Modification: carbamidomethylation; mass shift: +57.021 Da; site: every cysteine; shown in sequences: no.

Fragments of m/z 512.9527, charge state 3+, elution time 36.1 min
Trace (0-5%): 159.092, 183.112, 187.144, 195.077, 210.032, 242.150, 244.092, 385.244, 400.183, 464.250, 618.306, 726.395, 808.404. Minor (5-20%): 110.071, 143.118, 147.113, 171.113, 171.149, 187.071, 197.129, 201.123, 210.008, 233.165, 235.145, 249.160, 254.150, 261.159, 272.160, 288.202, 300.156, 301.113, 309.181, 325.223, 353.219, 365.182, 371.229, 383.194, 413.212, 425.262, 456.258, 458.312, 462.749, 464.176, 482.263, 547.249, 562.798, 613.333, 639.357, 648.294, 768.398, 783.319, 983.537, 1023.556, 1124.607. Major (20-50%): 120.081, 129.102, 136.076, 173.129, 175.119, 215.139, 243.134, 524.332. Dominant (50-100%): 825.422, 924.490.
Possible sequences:
#1 IEGLTVVGEDVHIR (firm, 99%)
Mods: none; Molecular formula: C67H113N19O22; Calculated mass: 1535.8308 Da; Precursor error: +3.6 ppm; Residues whose order the peaks leave open: I1-E2
Interpreted peaks:
825.42 y7+
924.49 y8+
215.14 a2+
173.13 int TV-CO
243.13 b2+
524.33 y4+
175.12 y1+
272.16 a3+
201.12 int TV
639.36 y5+
300.16 b3+
1023.56 y9+
462.75 y8++
143.12 int GL-CO
425.26 y3+
768.40 y6+
1124.61 y10+
187.07 int EG
110.07 imm. H
288.20 y2+
171.11 int GL
413.21 y7++
371.23 int GLTV
183.11 int TV-H2O

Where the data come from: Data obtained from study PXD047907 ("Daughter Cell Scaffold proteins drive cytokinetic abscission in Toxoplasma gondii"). Taxonomy: Toxoplasma gondii GT1. Experimental condition: material: tachyzoites. Proteins were digested with trypsin. Mass spectrometer: Q Exactive.